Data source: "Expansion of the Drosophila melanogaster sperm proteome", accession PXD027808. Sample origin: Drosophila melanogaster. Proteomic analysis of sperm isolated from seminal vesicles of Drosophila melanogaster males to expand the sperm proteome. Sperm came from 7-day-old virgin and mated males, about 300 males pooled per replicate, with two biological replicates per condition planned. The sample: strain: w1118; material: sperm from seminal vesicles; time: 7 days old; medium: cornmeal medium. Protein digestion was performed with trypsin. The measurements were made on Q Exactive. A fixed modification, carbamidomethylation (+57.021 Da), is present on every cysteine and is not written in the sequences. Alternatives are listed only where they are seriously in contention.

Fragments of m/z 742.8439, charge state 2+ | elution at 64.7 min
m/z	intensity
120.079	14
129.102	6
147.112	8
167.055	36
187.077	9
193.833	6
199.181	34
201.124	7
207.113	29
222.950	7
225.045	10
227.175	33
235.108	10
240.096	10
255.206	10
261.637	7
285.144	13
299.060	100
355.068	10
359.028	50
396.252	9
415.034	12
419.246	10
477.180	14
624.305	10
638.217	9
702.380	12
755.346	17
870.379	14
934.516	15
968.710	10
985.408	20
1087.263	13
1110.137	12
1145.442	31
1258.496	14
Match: ILLCDN[+0.9840]MANTYR
ID confidence: secure
Chemical formula: C62H101N17O21S2; Intensity explained: 27%; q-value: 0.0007; Stretches of unproven order: A8-R12
Annotation: 199.181 a2, 227.175 b2, 624.305 y5, 755.346 y6, 870.379 y7, 985.408 y8, 1145.442 y9, 1258.496 y10